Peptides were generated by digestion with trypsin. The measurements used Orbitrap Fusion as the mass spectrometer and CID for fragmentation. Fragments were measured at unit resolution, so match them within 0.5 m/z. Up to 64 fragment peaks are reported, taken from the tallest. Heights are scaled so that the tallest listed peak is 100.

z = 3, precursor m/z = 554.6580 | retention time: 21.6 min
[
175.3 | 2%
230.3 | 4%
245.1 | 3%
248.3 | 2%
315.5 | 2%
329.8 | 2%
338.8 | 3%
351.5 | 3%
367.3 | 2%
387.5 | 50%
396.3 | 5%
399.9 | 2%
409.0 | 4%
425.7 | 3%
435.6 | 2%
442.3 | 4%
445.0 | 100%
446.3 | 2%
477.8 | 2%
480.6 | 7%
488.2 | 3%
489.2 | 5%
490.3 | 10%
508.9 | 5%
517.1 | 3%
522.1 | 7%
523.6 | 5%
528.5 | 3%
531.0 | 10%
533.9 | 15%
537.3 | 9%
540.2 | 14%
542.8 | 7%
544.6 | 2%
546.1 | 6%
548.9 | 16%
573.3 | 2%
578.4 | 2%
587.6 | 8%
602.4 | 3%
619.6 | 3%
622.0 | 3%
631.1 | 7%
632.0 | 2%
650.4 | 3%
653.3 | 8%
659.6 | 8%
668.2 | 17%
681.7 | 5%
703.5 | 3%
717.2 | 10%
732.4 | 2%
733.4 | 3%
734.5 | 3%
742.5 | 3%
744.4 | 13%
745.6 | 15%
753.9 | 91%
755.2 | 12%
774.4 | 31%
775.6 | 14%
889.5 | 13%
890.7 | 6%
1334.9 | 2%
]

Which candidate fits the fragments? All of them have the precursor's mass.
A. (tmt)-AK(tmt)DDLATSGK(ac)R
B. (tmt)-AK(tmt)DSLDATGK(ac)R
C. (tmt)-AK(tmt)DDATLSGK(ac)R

Which one? C, (tmt)-AK(tmt)DDATLSGK(ac)R. Number of matched b and y ions: 14 for A, 10 for B and 17 for C.

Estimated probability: 0.99
Fragment annotation: 445.0 (b4^2 or y8^2), 387.5 (b3^2 or y7^2), 774.4 (y7), 548.9 (parent-18^3), 745.6 (a3), 775.6 (y7 iso1), 744.4 (b10^2), 889.5 (y8), 531.0 (b6^2), 659.6 (b9^2), 587.6 (b7^2), 631.1 (b8^2), 480.6 (b5^2), 489.2 (y4), 681.7 (y10^2), 602.4 (y5), 245.1 (y4^2), 703.5 (y6), 175.3 (y1)